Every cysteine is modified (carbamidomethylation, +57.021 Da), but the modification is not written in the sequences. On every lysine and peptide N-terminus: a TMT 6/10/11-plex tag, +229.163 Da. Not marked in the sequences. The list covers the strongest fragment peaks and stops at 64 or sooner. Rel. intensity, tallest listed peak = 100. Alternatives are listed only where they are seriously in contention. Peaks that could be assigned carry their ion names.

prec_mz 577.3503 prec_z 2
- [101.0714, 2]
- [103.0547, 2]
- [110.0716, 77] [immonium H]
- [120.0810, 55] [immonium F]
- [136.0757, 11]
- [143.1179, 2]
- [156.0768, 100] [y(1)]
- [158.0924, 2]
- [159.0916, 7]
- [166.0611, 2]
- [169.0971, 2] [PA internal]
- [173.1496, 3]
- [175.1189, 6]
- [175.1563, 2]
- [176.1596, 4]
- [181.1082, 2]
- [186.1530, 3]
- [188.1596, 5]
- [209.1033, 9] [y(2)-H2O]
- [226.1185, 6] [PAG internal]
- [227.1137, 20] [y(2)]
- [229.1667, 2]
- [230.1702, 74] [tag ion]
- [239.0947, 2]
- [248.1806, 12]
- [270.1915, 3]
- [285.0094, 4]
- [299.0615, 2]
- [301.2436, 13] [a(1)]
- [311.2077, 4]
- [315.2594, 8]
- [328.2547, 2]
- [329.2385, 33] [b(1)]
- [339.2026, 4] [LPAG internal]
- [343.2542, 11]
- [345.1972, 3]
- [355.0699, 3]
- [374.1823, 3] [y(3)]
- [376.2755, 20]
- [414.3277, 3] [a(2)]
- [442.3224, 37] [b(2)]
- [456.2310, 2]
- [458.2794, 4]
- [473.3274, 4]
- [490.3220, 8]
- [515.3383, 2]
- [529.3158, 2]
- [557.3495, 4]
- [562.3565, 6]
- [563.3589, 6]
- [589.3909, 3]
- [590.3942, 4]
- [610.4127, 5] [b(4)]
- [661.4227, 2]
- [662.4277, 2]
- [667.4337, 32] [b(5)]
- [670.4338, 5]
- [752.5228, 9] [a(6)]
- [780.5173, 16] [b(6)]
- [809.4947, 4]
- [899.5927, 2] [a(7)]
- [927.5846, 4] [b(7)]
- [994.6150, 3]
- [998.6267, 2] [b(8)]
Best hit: VLPAGLFAH (0.99)
Mods: only the fixed ones
Molecular formula: C53[13C]4H89N12[15N]O12
Precursor error: +0.2 ppm
Cleavages seen: 7 of 8
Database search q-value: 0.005
Source protein: Carboxypeptidase N subunit 2 (CPN2, P22792)
Residues: 279-287
Species: Homo sapiens
Measured neutral mass: 1152.686 Da
Order taken from the database: P3-A4

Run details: The sample is from Homo sapiens. Recorded for this sample: run type: fraction series; material: corneal stroma tissue (surgical lenticule); clinical group: myopia; tmt channels: low myopia (3 pools) and high myopia (3 pools); fraction: fraction 14. The proteins were cleaved with trypsin. Instrument: Q Exactive (fragmentation by HCD).